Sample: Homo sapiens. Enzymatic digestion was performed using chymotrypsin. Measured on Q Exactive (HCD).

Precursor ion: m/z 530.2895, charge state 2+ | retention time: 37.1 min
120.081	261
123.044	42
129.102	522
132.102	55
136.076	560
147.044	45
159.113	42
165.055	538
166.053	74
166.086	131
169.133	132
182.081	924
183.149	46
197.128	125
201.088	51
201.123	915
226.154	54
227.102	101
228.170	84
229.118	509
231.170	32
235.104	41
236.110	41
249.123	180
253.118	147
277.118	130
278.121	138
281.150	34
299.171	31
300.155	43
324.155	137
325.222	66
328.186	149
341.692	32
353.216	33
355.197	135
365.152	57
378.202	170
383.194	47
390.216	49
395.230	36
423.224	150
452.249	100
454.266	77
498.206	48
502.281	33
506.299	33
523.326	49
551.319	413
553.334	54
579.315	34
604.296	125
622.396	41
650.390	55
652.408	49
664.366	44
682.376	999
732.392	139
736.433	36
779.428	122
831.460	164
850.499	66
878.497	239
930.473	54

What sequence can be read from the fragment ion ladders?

The neutral mass calculated from the precursor m/z 530.2895 and charge 2+ is 1058.564 Da.

y series, read from the C-terminus, starting from water plus a proton (19.018):
y1 182.081: +163.063 = Y
y2 281.150: +99.069 = V
y3 378.202: +97.052 = P
y5 604.296: +226.094 = a mass that would fit E + P
y6 732.392: +128.096 = K
y7 831.460: +99.068 = V
The gap from the last y ion to the whole peptide (MH+) is 228.11, which corresponds to a mass that would fit D + L/I, or E + V, or M + P

Reading from the N-terminal end, the b series starts at a proton (1.007):
b2 229.118: +228.111 = a mass that would fit D + L/I, or E + V, or M + P
b3 328.186: +99.068 = V
b5 553.334: +225.148 = a mass that would fit K + P
b6 682.376: +129.042 = E
b7 779.428: +97.052 = P
b8 878.497: +99.069 = V
What is left from the last b ion to MH+ less water: 163.06 = Y

Given the precursor mass, the b ion at 553.334 and the y ion at 604.296 break bonds that are 97.05 apart: P

Partial sequence: <228.111>VKPEPVY.

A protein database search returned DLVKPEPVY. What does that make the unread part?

228.111 = DL (calculated 228.111)
The whole peptide comes to 1058.565 Da, against 1058.564 measured.

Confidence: very high
Annotated peaks:
b_6 682.376
y_1 182.081
a_2 201.123
imm Y 136.076
b_2 229.118
b_8 878.497
y_3 378.202
y_7 831.460
internal-PEPV 423.224
b_3 328.186
y_6 732.392
internal-PEP 324.155
internal-KPE 355.197
internal-PV-28 169.133
internal-PV 197.128
y_5 604.296
b_7 779.428
internal-PE 227.102
internal-KPEP 452.249
internal-VK 228.170
internal-VKPE 454.266
internal-VKP 325.222
a_8 850.499
internal-KP 226.154
b_5 553.334
b_7^2 390.216
b_6-18 664.366
y_2 281.150
b_6^2 341.692